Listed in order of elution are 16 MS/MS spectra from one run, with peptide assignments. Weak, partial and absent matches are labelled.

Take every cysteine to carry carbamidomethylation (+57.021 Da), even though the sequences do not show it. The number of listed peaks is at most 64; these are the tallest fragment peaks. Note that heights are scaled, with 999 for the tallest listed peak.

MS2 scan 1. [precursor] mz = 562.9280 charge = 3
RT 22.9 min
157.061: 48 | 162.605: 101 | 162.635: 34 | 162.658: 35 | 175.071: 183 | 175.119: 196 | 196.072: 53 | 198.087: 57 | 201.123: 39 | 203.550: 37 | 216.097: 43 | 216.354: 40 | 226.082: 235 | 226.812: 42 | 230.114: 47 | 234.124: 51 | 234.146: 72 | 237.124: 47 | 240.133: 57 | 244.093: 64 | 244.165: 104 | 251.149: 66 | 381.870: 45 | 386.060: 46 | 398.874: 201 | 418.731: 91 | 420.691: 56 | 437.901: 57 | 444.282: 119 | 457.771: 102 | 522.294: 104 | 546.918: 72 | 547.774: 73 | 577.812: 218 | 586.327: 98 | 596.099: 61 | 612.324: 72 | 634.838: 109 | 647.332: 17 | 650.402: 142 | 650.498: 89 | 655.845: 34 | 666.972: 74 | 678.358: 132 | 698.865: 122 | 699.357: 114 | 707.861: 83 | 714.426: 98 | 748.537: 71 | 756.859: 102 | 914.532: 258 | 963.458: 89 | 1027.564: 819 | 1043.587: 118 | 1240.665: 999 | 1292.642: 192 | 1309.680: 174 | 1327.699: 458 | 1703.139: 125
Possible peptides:
- SSS(ph)SSQESLNRPLSK [0.50]
- SSSSS(ph)QESLNRPLSK [0.25]
- SSSS(ph)SQESLNRPLSK [0.20]
Positional isomers that this scan does not fully resolve.
Annotated peaks for the first candidate:
- 234.146: y(2)
- 444.282: y(4)
- 714.426: y(6)
- 914.532: y(8)
- 457.771: y(8)(2+)
- 1043.587: y(9)
- 522.294: y(9)(2+)
- 586.327: y(10)(2+)
- 756.859: y(13)(2+)
- 175.071: b(2)
- 577.812: y(10)-NH3(2+)
- 1240.665: y(11)-H2O
- 1327.699: y(12)-H2O
- 707.861: y(13)-H3PO4(2+)
- 157.061: b(2)-H2O
- 244.093: b(3)-H3PO4
- 198.087: internal-SQ-H2O
- 201.123: internal-SL
- 216.097: internal-SQ

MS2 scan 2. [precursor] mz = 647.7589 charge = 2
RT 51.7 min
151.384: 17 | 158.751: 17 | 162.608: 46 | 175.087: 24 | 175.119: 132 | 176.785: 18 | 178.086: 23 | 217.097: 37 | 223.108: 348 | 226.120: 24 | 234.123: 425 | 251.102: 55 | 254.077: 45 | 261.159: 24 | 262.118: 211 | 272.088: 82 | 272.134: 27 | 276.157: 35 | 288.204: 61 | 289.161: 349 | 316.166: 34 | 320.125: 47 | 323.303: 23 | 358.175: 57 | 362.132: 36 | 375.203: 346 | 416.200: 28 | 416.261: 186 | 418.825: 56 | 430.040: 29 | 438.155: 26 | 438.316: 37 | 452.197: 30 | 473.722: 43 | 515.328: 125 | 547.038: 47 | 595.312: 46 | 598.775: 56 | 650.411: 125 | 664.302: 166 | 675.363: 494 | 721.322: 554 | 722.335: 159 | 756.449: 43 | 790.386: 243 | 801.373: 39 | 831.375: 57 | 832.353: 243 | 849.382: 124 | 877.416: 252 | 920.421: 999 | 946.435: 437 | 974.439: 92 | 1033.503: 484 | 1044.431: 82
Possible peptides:
- SYS(ph)SDCVQIR [0.99]
Formula: C49H80N15O22PS
Matched intensity: 32%
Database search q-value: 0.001
Annotated peaks:
- 175.119: y(1)
- 288.204: y(2)
- 416.261: y(3)
- 515.328: y(4)
- 675.363: y(5)
- 790.386: y(6)
- 877.416: y(7)
- 251.102: b(2)
- 946.435: y(8)-H3PO4
- 473.722: y(8)-H3PO4(2+)
- 320.125: b(3)-H3PO4
- 223.108: a(2)
- 598.775: precursor-H3PO4(2+)
Likely co-fragmented peptide: NFIAQGPYDNR (2+, m/z 647.81): b(2) 262.118, y(2) 289.161, b(3) 375.203, y(5) 664.302, y(6) 721.322, y(7) 849.382, y(8) 920.421, y(9) 1033.503

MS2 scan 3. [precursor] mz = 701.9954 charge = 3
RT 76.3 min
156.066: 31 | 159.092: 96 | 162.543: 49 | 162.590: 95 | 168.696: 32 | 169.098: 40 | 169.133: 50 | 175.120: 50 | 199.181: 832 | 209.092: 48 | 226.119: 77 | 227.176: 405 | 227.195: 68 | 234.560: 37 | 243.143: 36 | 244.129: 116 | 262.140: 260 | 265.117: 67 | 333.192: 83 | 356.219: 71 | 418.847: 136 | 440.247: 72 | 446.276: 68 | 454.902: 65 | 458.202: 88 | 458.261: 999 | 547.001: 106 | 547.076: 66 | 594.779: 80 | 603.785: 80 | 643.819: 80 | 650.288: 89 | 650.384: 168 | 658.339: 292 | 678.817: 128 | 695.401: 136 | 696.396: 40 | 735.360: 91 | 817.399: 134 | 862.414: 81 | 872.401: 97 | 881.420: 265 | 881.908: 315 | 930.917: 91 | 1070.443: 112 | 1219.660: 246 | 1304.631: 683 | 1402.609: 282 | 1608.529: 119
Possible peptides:
- LLEYLDKTSS(ph)SEAEPVDK [0.25]
- LLEYLDKTS(ph)SSEAEPVDK [0.25]
- LLEYLDKTSSS(ph)EAEPVDK [0.25]
- LLEYLDKT(ph)SSSEAEPVDK [0.10]
Positional isomers that this scan does not fully resolve.
Annotated peaks for the first candidate:
- 262.140: y(2)
- 458.261: y(4)
- 658.339: y(6)
- 227.176: b(2)
- 356.219: b(3)
- 244.129: y(2)-H2O
- 440.247: y(4)-H2O
- 199.181: a(2)

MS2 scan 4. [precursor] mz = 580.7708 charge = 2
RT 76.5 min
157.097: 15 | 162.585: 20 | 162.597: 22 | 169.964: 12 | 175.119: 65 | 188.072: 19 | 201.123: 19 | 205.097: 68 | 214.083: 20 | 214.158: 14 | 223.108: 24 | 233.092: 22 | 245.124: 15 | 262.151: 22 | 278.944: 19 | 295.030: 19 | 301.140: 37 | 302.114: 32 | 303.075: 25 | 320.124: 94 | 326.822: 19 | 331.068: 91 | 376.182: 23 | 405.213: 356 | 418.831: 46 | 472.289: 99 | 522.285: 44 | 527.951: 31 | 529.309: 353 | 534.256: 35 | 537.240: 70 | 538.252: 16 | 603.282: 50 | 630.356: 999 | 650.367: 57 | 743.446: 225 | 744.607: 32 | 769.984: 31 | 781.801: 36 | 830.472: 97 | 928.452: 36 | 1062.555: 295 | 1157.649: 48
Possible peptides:
- S(ph)YSITGPISR [0.99]
Formula: C47H78N13O19P
Matched intensity: 59%
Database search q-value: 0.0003
Annotated peaks:
- 175.119: y(1)
- 262.151: y(2)
- 472.289: y(4)
- 529.309: y(5)
- 630.356: y(6)
- 743.446: y(7)
- 830.472: y(8)
- 331.068: b(2)
- 245.124: y(2)-NH3
- 233.092: b(2)-H3PO4
- 320.124: b(3)-H3PO4
- 534.256: b(5)-H3PO4
- 303.075: a(2)
- 201.123: internal-SI

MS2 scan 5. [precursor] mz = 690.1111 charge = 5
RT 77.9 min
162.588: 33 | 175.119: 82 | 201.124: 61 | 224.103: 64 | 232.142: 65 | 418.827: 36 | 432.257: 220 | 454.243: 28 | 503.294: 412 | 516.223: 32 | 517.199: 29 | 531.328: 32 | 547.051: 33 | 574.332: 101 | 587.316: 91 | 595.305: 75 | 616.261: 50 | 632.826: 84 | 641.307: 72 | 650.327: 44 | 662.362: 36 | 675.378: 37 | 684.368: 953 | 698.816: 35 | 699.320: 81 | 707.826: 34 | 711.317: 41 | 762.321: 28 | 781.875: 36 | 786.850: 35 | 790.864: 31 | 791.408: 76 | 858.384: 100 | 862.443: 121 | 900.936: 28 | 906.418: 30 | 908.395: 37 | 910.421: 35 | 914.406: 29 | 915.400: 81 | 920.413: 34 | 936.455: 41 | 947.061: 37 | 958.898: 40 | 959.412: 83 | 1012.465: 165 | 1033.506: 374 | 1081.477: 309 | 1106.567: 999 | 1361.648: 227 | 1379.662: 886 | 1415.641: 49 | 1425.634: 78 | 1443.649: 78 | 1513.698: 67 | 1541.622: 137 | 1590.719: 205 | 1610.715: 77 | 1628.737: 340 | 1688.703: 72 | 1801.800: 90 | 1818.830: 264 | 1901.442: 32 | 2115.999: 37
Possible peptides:
- QMHHVTS(ph)LDRGSEFLDVEDHPTCTAASLGR [0.35]
- QMHHVT(ph)SLDRGSEFLDVEDHPTCTAASLGR [0.25]
- QMHHVTSLDRGS(ph)EFLDVEDHPTCTAASLGR [0.25]
Positional isomers that this scan does not fully resolve.
Annotated peaks for the first candidate:
- 175.119: y(1)
- 232.142: y(2)
- 432.257: y(4)
- 503.294: y(5)
- 574.332: y(6)
- 675.378: y(7)
- 936.455: y(9)
- 1033.506: y(10)
- 707.826: y(13)(2+)
- 1513.698: y(14)
- 1628.737: y(15)
- 1818.830: b(15)
- 1081.477: b(18)(2+)
- 698.816: y(13)-H2O(2+)
- 699.320: y(13)-NH3(2+)
- 1610.715: y(15)-H2O
- 516.223: b(4)-H2O
- 517.199: b(4)-NH3
- 616.261: b(5)-NH3
- 1541.622: b(13)-NH3
- 1688.703: b(14)-NH3
- 1801.800: b(15)-NH3
- 958.898: b(16)-NH3(2+)

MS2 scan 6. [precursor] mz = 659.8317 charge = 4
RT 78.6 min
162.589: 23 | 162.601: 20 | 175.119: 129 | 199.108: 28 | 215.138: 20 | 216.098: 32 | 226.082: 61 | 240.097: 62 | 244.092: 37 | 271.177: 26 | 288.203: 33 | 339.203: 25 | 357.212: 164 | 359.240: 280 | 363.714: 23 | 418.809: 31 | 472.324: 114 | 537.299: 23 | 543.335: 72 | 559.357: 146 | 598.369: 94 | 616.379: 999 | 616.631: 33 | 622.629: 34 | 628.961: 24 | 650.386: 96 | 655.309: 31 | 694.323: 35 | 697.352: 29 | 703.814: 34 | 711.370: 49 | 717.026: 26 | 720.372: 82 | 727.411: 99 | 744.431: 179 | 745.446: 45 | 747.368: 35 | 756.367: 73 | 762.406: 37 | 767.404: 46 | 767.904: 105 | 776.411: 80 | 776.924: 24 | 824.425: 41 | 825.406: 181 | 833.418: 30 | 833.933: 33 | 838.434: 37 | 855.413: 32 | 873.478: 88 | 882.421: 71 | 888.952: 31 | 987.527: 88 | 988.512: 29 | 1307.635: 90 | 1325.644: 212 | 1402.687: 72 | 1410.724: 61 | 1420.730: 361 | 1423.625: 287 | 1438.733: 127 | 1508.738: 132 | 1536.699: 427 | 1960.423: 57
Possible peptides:
- KLDPTQS(ph)SSRENLLNEQGSIALR [0.35]
- KLDPTQSSS(ph)RENLLNEQGSIALR [0.20]
- KLDPTQSS(ph)SRENLLNEQGSIALR [0.20]
- KLDPT(ph)QSSSRENLLNEQGSIALR [0.20]
Positional isomers that this scan does not fully resolve.
Annotated peaks for the first candidate:
- 175.119: y(1)
- 288.203: y(2)
- 359.240: y(3)
- 472.324: y(4)
- 559.357: y(5)
- 616.379: y(6)
- 744.431: y(7)
- 873.478: y(8)
- 987.527: y(9)
- 357.212: b(3)
- 1423.625: b(12)
- 1536.699: b(13)
- 825.406: b(14)(2+)
- 882.421: b(15)(2+)
- 271.177: y(2)-NH3
- 598.369: y(6)-H2O
- 727.411: y(7)-NH3
- 363.714: y(7)-H2O(2+)
- 720.372: y(13)-NH3(2+)
- 339.203: b(3)-H2O
- 537.299: b(5)-H2O
- 1325.644: b(12)-H3PO4
- 1438.733: b(13)-H3PO4
- 776.411: b(14)-H3PO4(2+)
- 199.108: internal-PT
- 216.098: internal-EN-CO
- 226.082: internal-EN-H2O
- 244.092: internal-EN

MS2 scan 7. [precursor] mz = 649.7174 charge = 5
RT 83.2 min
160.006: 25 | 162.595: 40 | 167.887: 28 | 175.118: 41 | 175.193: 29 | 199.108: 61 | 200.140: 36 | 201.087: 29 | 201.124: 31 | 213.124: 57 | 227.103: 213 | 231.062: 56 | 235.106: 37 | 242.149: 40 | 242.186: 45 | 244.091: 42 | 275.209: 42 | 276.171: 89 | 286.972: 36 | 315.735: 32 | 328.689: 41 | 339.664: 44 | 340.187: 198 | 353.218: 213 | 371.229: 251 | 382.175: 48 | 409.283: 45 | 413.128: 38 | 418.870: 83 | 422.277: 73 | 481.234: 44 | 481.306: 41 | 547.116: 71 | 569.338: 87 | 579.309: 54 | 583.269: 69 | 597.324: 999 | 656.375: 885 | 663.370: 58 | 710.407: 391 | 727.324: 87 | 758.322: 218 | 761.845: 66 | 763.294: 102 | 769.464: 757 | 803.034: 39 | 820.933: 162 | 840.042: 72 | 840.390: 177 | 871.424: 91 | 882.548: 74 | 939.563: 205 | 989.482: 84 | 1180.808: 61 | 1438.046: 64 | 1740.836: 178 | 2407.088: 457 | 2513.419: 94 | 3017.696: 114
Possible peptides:
- KIEPELQDDAEVHSHDCSTNGLISFFKK [0.90]
Formula: C141H218N38O48S
Matched intensity: 73%
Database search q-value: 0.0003
Annotated peaks:
- 275.209: y(2)
- 422.277: y(3)
- 569.338: y(4)
- 656.375: y(5)
- 328.689: y(5)(2+)
- 769.464: y(6)
- 882.548: y(7)
- 939.563: y(8)
- 1740.836: y(15)
- 2407.088: y(21)
- 803.034: y(21)(3+)
- 242.186: b(2)
- 371.229: b(3)
- 597.324: b(5)
- 710.407: b(6)
- 353.218: b(3)-H2O
- 579.309: b(5)-H2O
- 199.108: internal-EP-CO
- 201.087: internal-AE
- 201.124: internal-IS
- 227.103: internal-EP
- 231.062: internal-DD
- 235.106: internal-SF
- 242.149: internal-LQ
- 244.091: internal-QD
- 276.171: internal-FK
- 340.187: internal-IEP
- 382.175: internal-SFF
- 583.269: internal-PELQD

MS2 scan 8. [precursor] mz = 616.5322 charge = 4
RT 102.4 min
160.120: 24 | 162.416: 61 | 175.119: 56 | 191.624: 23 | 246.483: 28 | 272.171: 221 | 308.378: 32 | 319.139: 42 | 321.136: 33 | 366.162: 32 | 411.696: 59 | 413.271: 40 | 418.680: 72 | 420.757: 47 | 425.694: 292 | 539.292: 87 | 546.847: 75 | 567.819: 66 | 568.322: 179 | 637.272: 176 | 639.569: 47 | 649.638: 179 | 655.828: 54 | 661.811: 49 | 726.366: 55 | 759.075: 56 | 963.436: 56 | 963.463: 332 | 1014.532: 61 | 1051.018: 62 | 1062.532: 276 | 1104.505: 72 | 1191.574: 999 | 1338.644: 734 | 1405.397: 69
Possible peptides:
- RNEESPHIVEFLMEDPST(ph)PR [0.70]
- RNEESPHIVEFLMEDPS(ph)TPR [0.20]
Positional isomers that this scan does not fully resolve.
Annotated peaks for the first candidate:
- 175.119: y(1)
- 272.171: y(2)
- 637.272: y(5)
- 319.139: y(5)(2+)
- 425.694: b(7)(2+)
- 963.463: b(8)
- 1062.532: b(9)
- 1191.574: b(10)
- 1338.644: b(11)
- 726.366: b(12)(2+)
- 539.292: y(5)-H3PO4

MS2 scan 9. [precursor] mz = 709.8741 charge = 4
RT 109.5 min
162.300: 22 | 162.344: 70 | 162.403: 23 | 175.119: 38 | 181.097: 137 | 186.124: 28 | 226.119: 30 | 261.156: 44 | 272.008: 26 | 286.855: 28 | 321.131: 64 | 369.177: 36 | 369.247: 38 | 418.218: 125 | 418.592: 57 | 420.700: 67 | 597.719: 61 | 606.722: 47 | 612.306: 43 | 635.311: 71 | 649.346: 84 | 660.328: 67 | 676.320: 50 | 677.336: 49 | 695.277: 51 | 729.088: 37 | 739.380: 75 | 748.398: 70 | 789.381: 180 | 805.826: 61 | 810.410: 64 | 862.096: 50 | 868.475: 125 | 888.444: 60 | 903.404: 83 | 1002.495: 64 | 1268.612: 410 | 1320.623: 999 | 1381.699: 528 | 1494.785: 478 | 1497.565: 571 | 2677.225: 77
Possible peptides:
- FRGHLDNISNNLLIGAVNVENDAVNK [0.90]
Formula: C122H198N38O40
Matched intensity: 38%
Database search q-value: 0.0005
Annotated peaks:
- 261.156: y(2)
- 660.328: y(6)
- 789.381: y(7)
- 888.444: y(8)
- 1002.495: y(9)
- 1268.612: b(11)
- 1381.699: b(12)
- 1494.785: b(13)
- 868.475: b(16)(2+)
- 739.380: b(13)-NH3(2+)

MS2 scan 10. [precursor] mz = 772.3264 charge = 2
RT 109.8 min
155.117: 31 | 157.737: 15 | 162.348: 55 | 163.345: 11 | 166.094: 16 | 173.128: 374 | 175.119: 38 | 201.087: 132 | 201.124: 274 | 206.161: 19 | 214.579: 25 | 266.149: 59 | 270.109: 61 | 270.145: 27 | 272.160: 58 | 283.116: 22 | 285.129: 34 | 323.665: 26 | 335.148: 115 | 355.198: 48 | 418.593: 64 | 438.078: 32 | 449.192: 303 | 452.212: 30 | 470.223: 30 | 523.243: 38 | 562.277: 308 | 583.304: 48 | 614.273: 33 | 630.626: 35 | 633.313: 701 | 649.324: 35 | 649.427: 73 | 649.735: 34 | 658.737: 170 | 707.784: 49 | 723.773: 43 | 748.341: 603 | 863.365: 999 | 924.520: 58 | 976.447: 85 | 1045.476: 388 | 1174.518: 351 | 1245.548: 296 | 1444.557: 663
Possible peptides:
- SLAES(ph)IDDALNCR [0.99]
Formula: C58H99N18O27PS
Matched intensity: 74%
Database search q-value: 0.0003
Annotated peaks:
- 175.119: y(1)
- 335.148: y(2)
- 449.192: y(3)
- 562.277: y(4)
- 633.313: y(5)
- 748.341: y(6)
- 863.365: y(7)
- 976.447: y(8)
- 201.124: b(2)
- 272.160: b(3)
- 1045.476: y(9)-H3PO4
- 523.243: y(9)-H3PO4(2+)
- 1174.518: y(10)-H3PO4
- 1245.548: y(11)-H3PO4
- 470.223: b(5)-H3PO4
- 583.304: b(6)-H3PO4
- 173.128: a(2)
- 201.087: internal-AE

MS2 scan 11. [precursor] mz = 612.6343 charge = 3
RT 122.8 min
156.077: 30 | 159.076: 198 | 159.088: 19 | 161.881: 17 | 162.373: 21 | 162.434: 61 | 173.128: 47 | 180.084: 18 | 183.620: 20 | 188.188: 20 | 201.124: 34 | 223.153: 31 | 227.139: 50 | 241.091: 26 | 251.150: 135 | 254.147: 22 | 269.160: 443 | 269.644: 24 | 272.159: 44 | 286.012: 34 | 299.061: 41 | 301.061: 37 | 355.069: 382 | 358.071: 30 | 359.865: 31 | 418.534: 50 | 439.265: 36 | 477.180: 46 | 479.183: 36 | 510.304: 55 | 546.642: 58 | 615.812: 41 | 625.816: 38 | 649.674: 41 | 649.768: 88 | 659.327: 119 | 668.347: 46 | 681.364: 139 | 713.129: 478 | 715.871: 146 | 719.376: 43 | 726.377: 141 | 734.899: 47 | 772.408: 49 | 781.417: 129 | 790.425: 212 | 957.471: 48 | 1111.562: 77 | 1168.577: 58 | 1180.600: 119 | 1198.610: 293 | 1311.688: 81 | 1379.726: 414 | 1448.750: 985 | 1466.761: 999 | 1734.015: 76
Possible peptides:
- SALSS(ph)SLRDLSEAGLHL [0.35]
- SALS(ph)SSLRDLSEAGLHL [0.30]
- SALSSS(ph)LRDLSEAGLHL [0.25]
Positional isomers that this scan does not fully resolve.
Annotated peaks for the first candidate:
- 269.160: y(2)
- 439.265: y(4)
- 510.304: y(5)
- 726.377: y(7)
- 159.076: b(2)
- 272.159: b(3)
- 251.150: y(2)-H2O
- 1379.726: y(13)-H3PO4
- 1466.761: y(14)-H3PO4
- 790.425: y(15)-H3PO4(2+)
- 254.147: b(3)-H2O

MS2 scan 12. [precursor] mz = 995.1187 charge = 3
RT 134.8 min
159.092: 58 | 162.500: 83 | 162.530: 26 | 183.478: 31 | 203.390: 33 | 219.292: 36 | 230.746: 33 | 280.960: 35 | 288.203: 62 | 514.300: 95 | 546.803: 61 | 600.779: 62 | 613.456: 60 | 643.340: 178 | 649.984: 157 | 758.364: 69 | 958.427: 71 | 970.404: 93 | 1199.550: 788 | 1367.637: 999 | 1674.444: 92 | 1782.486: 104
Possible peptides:
- RASVS(ph)SSSAGLEAWFPAPGSAEDEPELR [0.20]
- RAS(ph)VSSSSAGLEAWFPAPGSAEDEPELR [0.20]
- RASVSS(ph)SSAGLEAWFPAPGSAEDEPELR [0.15]
- RASVSSS(ph)SAGLEAWFPAPGSAEDEPELR [0.15]
Positional isomers that this scan does not fully resolve.
Annotated peaks for the first candidate:
- 288.203: y(2)
- 514.300: y(4)
- 643.340: y(5)
- 758.364: y(6)
- 1199.550: y(11)
- 1367.637: y(13)
- 970.404: b(10)
- 159.092: W immonium

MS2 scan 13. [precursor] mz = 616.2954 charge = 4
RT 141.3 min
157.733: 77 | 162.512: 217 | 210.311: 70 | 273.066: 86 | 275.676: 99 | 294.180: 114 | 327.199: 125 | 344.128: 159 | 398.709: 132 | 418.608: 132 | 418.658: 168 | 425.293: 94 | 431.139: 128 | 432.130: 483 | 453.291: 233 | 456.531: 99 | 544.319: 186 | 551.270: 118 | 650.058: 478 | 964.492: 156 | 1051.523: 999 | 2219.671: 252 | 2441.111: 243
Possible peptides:
- RKS(ph)VPMDMSSLVSDSFAHLFK [0.90]
Formula: C105H169N28O34PS2
Matched intensity: 45%
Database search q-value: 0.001
Annotated peaks:
- 294.180: y(2)
- 544.319: y(4)
- 964.492: y(8)
- 1051.523: y(9)
- 551.270: b(4)
- 453.291: b(4)-H3PO4
- 275.676: b(5)-H3PO4(2+)
- 398.709: b(7)-H3PO4(2+)
- 344.128: internal-PMD

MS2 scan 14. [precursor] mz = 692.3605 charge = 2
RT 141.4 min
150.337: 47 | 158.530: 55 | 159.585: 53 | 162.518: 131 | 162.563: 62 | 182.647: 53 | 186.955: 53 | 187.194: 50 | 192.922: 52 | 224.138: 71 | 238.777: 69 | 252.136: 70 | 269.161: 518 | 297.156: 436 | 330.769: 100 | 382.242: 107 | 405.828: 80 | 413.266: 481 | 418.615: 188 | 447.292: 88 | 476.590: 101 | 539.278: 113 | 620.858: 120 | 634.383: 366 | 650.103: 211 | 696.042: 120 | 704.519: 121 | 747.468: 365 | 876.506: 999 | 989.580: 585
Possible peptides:
- NS(ph)LIEISLSSLK [0.90]
Formula: C57H103N14O23P
Matched intensity: 49%
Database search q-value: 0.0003
Annotated peaks:
- 634.383: y(6)
- 747.468: y(7)
- 876.506: y(8)
- 989.580: y(9)
- 297.156: b(3)-H3PO4
- 539.278: b(5)-H3PO4

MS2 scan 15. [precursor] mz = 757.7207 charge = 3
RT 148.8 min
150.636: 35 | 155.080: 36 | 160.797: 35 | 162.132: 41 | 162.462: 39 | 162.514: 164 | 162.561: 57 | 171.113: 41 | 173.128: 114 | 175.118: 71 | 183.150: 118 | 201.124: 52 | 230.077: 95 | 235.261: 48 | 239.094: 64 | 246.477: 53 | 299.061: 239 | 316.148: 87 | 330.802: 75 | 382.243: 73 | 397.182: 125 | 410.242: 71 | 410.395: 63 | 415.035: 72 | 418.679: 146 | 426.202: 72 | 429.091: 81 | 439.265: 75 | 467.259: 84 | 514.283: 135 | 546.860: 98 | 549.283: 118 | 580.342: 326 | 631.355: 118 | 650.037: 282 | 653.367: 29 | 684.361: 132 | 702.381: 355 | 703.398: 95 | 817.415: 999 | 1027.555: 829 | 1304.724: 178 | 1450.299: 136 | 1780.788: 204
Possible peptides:
- GLS(ph)GIGLGLGPGGQPIDATQLNR [0.90]
Formula: C94H160N29O34P
Matched intensity: 48%
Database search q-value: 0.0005
Annotated peaks:
- 175.118: y(1)
- 631.355: y(5)
- 702.381: y(6)
- 817.415: y(7)
- 1027.555: y(9)
- 514.283: y(9)(2+)
- 171.113: b(2)
- 410.242: b(5)-H3PO4
- 467.259: b(6)-H3PO4
- 580.342: b(7)-H3PO4
- 155.080: internal-GP

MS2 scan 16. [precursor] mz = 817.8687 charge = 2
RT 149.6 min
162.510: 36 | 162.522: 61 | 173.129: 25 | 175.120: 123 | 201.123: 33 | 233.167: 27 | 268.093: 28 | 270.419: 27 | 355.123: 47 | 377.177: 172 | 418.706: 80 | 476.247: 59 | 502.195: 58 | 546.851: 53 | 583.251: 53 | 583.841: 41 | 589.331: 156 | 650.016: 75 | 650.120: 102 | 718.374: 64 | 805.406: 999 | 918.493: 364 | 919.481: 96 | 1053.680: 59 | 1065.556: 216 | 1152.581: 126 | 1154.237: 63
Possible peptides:
- VTS(ph)DSFISELVSDR [0.90]
- VT(ph)SDSFISELVSDR [0.05]
Positional isomers that this scan does not fully resolve.
Formula: C66H108N17O29P
Matched intensity: 72%
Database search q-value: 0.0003
Annotated peaks for the first candidate:
- 175.120: y(1)
- 377.177: y(3)
- 476.247: y(4)
- 589.331: y(5)
- 718.374: y(6)
- 805.406: y(7)
- 918.493: y(8)
- 1065.556: y(9)
- 1152.581: y(10)
- 201.123: b(2)
- 173.129: a(2)

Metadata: Origin (species): Carassius carassius. Digestion was done with trypsin. The instrument was Q Exactive.